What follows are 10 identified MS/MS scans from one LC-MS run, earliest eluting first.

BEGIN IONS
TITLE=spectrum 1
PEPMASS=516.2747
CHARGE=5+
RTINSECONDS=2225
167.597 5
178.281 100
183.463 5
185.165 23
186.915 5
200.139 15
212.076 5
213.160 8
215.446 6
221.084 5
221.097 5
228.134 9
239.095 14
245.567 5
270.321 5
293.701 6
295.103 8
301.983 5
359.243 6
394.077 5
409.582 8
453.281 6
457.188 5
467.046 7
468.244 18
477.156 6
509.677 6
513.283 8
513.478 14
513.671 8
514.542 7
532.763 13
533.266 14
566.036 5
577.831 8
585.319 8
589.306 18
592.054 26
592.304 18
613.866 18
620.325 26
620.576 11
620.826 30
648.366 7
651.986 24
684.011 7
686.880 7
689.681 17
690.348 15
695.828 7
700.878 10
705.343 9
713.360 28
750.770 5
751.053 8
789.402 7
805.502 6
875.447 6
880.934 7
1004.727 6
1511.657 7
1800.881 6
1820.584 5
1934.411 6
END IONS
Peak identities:
| m/z | ion |
|---|---|
| 713.360 | y19^3+ |
| 651.986 | y17^3+ |
| 185.165 | a2 |
| 589.306 | y10^2+ |
| 468.244 | y8^2+ |
| 689.681 | y18^3+ |
| 533.266 | y9^2+ isotope |
| 532.763 | y9^2+ |
| 700.878 | b13^2+ |
| 751.053 | y20^3+ |
| 213.160 | b2 |
Leading candidate: VLNIAIGHHTLGC[+71.0371]IESSERESIK (confidence 90%)
Taxon: Bacillus subtilis | Measured neutral mass: 2576.337 Da

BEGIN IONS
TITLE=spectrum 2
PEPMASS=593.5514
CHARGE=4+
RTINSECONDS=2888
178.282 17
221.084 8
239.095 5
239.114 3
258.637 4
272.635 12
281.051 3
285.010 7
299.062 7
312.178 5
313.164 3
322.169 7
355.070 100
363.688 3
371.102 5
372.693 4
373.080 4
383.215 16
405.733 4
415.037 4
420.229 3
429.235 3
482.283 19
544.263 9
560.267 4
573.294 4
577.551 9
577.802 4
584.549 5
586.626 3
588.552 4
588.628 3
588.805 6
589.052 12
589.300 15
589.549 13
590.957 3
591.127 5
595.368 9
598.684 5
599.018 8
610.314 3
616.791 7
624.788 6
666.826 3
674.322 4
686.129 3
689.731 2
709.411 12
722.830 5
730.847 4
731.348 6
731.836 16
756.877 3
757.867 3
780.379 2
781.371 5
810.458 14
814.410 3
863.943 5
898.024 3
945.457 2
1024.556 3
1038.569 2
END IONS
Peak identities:
| m/z | ion |
|---|---|
| 482.283 | y4 |
| 731.836 | b13^2+ |
| 383.215 | y3 |
| 589.300 | parent-NH3^4+ |
| 810.458 | y7 |
| 589.549 | parent-NH3^4+ isotope |
| 589.052 | parent-H2O^4+ |
| 272.635 | b5^2+ |
| 709.411 | y6 |
| 544.263 | b5 |
| 595.368 | y5 |
| 577.551 | parent-CH4SO^4+ |
| 322.169 | b6^2+ |
| 624.788 | b11^2+ |
| 781.371 | b14^2+ |
| 312.178 | y2 |
| 722.830 | b13-H2O^2+ |
| 372.693 | b7^2+ |
| 674.322 | b12^2+ |
| 577.802 | parent-CH4SO^4+ isotope |
| 560.267 | b10^2+ |
| 405.733 | y7^2+ |
| 420.229 | b8-H2O^2+ |
| 757.867 | y13^2+ |
| 363.688 | b7-H2O^2+ |
| 814.410 | y14^2+ |
| 313.164 | b6-H2O^2+ |
| 1024.556 | y9 |
| 429.235 | b8^2+ |
| 239.114 | b2 |
| 945.457 | b17^2+ |
Leading candidate: HTAPHVTLM(ox)DEVDVTNLVAHR (confidence 99%)
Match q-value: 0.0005 | Taxon: Bacillus subtilis | Measured neutral mass: 2370.176 Da | Order not fixed by the main ion series: H1-T2, A3-H5, M9-D10, H20-R21

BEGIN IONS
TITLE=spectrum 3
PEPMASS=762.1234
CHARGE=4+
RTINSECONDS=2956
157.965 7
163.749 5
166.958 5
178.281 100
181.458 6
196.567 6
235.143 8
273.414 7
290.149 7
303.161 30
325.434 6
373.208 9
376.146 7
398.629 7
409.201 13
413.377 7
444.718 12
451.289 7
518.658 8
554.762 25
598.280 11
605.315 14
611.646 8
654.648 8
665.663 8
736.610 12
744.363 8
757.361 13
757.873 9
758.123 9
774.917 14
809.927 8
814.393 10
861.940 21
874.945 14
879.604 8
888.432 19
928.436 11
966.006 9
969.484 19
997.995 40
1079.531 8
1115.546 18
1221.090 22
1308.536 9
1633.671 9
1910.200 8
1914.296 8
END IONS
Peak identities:
| m/z | ion |
|---|---|
| 997.995 | y17^2+ |
| 303.161 | b5^2+ |
| 554.762 | b10^2+ |
| 1221.090 | y21^2+ |
| 861.940 | y14^2+ |
| 969.484 | y16^2+ |
| 888.432 | b8 |
| 605.315 | b5 |
| 774.917 | y13^2+ |
| 409.201 | b7^2+ |
| 444.718 | b8^2+ |
| 598.280 | b11^2+ |
| 814.393 | y21^3+ |
| 757.873 | parent-NH3^4+ |
| 758.123 | parent-NH3^4+ isotope |
| 373.208 | y3 |
| 1079.531 | y18^2+ |
| 665.663 | y17^3+ |
Leading candidate: HVRPDPDAYGSQC[+71.0371]GLTEILRETYPEK (confidence 90%)
Taxon: Bacillus subtilis | Measured neutral mass: 3044.464 Da

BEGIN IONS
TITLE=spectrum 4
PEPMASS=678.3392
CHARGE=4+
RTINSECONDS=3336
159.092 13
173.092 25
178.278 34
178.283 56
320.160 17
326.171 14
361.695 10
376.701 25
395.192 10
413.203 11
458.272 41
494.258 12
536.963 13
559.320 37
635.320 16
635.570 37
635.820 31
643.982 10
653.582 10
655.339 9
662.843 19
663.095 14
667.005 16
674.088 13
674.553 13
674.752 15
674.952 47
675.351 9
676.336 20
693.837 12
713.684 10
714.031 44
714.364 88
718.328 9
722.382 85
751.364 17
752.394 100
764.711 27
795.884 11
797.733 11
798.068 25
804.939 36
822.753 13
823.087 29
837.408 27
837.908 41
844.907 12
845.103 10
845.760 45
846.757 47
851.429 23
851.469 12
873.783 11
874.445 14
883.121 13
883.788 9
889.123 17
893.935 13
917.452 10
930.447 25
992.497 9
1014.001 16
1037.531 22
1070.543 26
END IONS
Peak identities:
| m/z | ion |
|---|---|
| 752.394 | y6 |
| 846.757 | y22^3+ |
| 837.908 | b16^2+ isotope |
| 635.570 | y22^4+ isotope |
| 635.820 | y22^4+ 2nd isotope |
| 764.711 | y20^3+ |
| 837.408 | b16^2+ |
| 798.068 | y21^3+ isotope |
| 930.447 | b17^2+ |
| 173.092 | b2 |
| 376.701 | y6^2+ |
| 662.843 | b13^2+ |
| 320.160 | b3 |
| 635.320 | y22^4+ |
| 159.092 | imm. W |
| 674.088 | parent-NH3^4+ |
| 693.837 | y11^2+ |
| 851.469 | y7 |
| 797.733 | y21^3+ |
| 795.884 | y13^2+ |
| 655.339 | y5 |
Leading candidate: TAFVGVHTGHLGFYADWVPHEIEK (confidence 90%)
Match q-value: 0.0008 | Taxon: Bacillus subtilis | Measured neutral mass: 2709.328 Da | Order not fixed by the main ion series: T1-A2, G5-L11, G12-F13, Y14-D16, H20-K24

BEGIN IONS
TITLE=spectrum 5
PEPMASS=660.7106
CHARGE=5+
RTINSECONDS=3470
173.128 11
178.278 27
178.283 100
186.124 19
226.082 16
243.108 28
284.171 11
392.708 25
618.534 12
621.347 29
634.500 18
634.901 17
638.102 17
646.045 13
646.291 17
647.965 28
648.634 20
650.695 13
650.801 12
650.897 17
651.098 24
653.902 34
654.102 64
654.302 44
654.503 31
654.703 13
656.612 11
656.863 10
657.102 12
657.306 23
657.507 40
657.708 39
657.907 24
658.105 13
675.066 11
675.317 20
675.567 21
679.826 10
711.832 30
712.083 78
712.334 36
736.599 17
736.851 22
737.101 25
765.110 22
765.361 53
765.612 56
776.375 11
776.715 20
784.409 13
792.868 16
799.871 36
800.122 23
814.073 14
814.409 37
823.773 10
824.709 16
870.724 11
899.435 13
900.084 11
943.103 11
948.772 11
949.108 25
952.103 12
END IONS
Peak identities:
| m/z | ion |
|---|---|
| 657.507 | parent-NH3^5+ isotope |
| 657.708 | parent-NH3^5+ 2nd isotope |
| 621.347 | y5 |
| 243.108 | b2 |
| 647.965 | y16^3+ |
| 392.708 | y6^2+ |
| 949.108 | y23^3+ isotope |
| 657.907 | parent-NH3^5+ 3rd isotope |
| 657.306 | parent-NH3^5+ |
| 675.317 | y11-H2O^2+ |
| 226.082 | b2-NH3 |
| 899.435 | y7 |
| 784.409 | y6 |
| 657.102 | parent-H2O^5+ |
| 948.772 | y23^3+ |
| 284.171 | y2 |
| 679.826 | b11^2+ |
Leading candidate: NQNVFVQHYIDGKEEMSSFFDYSIHHK (confidence 90%)
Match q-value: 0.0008 | Taxon: Bacillus subtilis | Measured neutral mass: 3298.517 Da | Order not fixed by the main ion series: N1-Q2, N3-V4, F5-D11, G12-F20, S23-H25, H26-K27

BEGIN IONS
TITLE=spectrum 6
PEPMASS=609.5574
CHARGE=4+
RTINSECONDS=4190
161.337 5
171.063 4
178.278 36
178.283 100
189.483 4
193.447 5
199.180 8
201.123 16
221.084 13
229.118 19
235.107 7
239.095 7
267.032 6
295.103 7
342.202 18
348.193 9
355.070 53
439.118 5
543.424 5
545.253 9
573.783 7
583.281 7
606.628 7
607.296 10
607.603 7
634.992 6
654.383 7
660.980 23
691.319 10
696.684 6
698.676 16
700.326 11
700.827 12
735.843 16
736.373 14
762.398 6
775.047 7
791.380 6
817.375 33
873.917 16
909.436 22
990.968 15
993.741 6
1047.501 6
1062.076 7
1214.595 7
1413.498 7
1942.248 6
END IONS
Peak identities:
| m/z | ion |
|---|---|
| 817.375 | y14^2+ |
| 660.980 | y17^3+ |
| 909.436 | y16^2+ |
| 229.118 | b2 |
| 342.202 | b3 |
| 201.123 | a2 |
| 698.676 | y18^3+ |
| 873.917 | y15^2+ |
| 735.843 | y13^2+ |
| 990.968 | y17^2+ |
| 736.373 | y19^3+ |
| 700.827 | y12^2+ isotope |
| 700.326 | y12^2+ |
| 607.296 | y10^2+ |
| 691.319 | y12-H2O^2+ |
| 348.193 | int LYA |
| 545.253 | y14^3+ |
| 235.107 | int YA |
| 606.628 | y16^3+ |
| 1047.501 | y18^2+ |
Leading candidate: IDILYAIYAEGGHAETFHLC[+71.0371]K (confidence 90%)
Taxon: Bacillus subtilis | Measured neutral mass: 2434.200 Da

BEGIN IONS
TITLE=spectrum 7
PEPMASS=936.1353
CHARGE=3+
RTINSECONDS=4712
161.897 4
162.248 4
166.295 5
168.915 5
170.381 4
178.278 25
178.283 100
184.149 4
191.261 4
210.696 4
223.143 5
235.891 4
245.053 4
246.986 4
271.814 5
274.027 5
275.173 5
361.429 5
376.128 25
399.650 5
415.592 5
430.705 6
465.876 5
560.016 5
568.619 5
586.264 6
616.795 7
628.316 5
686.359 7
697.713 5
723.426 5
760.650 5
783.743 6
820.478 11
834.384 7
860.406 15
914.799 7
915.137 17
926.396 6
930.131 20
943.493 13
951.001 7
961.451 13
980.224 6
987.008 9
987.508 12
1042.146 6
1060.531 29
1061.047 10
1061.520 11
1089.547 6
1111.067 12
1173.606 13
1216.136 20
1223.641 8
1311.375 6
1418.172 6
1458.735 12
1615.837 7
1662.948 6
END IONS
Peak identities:
| m/z | ion |
|---|---|
| 376.128 | b4 |
| 1216.136 | y23^2+ |
| 930.131 | parent-H2O^3+ |
| 915.137 | parent-CH4SO^3+ isotope |
| 860.406 | y7 |
| 961.451 | y8 |
| 943.493 | y18^2+ |
| 1173.606 | y10 |
| 1111.067 | y21^2+ |
| 1458.735 | y13 |
| 987.508 | y19^2+ isotope |
| 987.008 | y19^2+ |
| 914.799 | parent-CH4SO^3+ |
| 686.359 | y6 |
| 834.384 | b8 |
| 430.705 | y7^2+ |
| 586.264 | b6 |
Leading candidate: M[+15.9949]GGNPLTFSGLTGVGDLIVTC[+71.0371]TSVHSR (confidence 90%)
Taxon: Bacillus subtilis | Measured neutral mass: 2805.384 Da

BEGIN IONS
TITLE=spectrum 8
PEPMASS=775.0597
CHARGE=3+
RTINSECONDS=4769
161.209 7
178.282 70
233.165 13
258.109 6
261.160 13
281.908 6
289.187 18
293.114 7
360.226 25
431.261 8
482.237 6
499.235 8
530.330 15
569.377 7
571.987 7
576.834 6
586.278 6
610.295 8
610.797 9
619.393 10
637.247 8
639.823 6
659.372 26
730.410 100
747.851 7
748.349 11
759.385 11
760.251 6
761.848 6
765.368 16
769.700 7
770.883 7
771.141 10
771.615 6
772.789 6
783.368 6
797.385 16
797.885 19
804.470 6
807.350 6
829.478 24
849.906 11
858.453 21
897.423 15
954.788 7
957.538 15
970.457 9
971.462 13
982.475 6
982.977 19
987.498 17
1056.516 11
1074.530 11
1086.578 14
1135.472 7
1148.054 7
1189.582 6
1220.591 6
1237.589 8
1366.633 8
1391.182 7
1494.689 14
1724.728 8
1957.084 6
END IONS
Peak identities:
| m/z | ion |
|---|---|
| 730.410 | y8 |
| 659.372 | y7 |
| 360.226 | b3 |
| 829.478 | y9 |
| 858.453 | b8 |
| 289.187 | y3 |
| 987.498 | b9 |
| 957.538 | y10 |
| 530.330 | y6 |
| 1086.578 | y11 |
| 1494.689 | b13 |
| 233.165 | a2 |
| 261.160 | b2 |
| 1056.516 | b10-H2O |
| 1074.530 | b10 |
| 759.385 | b7 |
| 1237.589 | b11 |
| 431.261 | y5 |
| 1366.633 | b12 |
| 293.114 | int YE |
| 982.475 | y19^2+ |
| 258.109 | int EQ |
Leading candidate: FIVGPC[+71.0371]AVESYEQVAEVAAAAK (confidence 90%)
Taxon: Bacillus subtilis | Measured neutral mass: 2322.157 Da

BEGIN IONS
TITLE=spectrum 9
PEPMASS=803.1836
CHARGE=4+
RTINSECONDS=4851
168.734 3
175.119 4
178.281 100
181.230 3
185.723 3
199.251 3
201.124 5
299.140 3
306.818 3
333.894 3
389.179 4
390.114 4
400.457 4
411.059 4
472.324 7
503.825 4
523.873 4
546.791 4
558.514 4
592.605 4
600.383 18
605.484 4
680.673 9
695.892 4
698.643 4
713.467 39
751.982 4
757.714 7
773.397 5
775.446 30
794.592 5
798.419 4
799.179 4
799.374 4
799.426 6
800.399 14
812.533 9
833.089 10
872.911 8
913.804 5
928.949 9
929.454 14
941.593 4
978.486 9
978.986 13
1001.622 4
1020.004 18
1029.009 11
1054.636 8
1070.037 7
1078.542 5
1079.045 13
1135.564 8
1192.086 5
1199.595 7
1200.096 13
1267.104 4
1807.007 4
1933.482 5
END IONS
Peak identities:
| m/z | ion |
|---|---|
| 713.467 | y6 |
| 600.383 | y5 |
| 1020.004 | b18-H2O^2+ |
| 929.454 | b16^2+ isotope |
| 1079.045 | b19^2+ isotope |
| 1200.096 | b21^2+ isotope |
| 978.986 | b17^2+ isotope |
| 1029.009 | b18^2+ |
| 833.089 | b22^3+ |
| 978.486 | b17^2+ |
| 812.533 | y7 |
| 928.949 | b16^2+ |
| 1054.636 | y9 |
| 1135.564 | b20^2+ |
| 472.324 | y4 |
| 1070.037 | b19-NH3^2+ |
| 1199.595 | b21^2+ |
| 1078.542 | b19^2+ |
| 175.119 | y1 |
Leading candidate: TFTREDVIEINC[+71.0371]HGGIVTVNQVLQLALR (confidence 90%)
Taxon: Bacillus subtilis | Measured neutral mass: 3208.705 Da

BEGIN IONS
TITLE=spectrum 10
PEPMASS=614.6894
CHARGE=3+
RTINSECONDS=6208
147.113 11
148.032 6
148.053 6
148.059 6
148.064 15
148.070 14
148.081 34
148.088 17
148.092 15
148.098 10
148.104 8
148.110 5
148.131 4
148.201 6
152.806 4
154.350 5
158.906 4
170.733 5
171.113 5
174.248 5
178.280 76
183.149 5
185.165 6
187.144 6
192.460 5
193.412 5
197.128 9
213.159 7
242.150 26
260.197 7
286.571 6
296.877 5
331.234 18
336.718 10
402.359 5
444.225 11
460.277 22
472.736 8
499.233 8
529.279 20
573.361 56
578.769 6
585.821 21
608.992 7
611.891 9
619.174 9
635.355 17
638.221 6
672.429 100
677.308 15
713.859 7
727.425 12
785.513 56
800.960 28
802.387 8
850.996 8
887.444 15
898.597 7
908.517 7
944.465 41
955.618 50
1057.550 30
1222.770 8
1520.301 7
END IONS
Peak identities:
| m/z | ion |
|---|---|
| 672.429 | y6 |
| 573.361 | y5 |
| 785.513 | y7 |
| 955.618 | y9 |
| 944.465 | b10 |
| 1057.550 | b11 |
| 800.960 | y15^2+ |
| 242.150 | b3 |
| 460.277 | y4 |
| 331.234 | y3 |
| 887.444 | b9 |
| 677.308 | b7 |
| 727.425 | y14^2+ |
| 147.113 | y1 |
| 336.718 | y6^2+ |
| 611.891 | y12^2+ |
| 1222.770 | y12 |
| 260.197 | y2 |
| 898.597 | y8 |
| 213.159 | int LV |
| 185.165 | int LV-CO |
| 171.113 | int AV |
Leading candidate: AAVFGC[+71.0371]GPIGLLVIEALK (confidence 90%)
Taxon: Bacillus subtilis | Measured neutral mass: 1841.046 Da

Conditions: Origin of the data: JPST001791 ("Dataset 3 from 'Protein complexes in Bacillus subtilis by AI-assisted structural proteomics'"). The sample originates from Bacillus subtilis subsp. subtilis str. 168. Cells crosslinked in suspension with DSSO, lysed; soluble proteome fractionated by protein SEC into pools; tryptic digestion; crosslinked peptides enriched by SCX and separated by peptide SEC; Orbitrap Fusion Lumos or Q Exactive HF LC-MS/MS. Conditions of this sample: strain: 168; material: cells, soluble proteome; treatment: in-cell crosslinking with DSSO; extract: crosslinked peptides enriched by cation exchange and size exclusion chromatography. Proteolysis: trypsin. Data acquired on Orbitrap Fusion Lumos.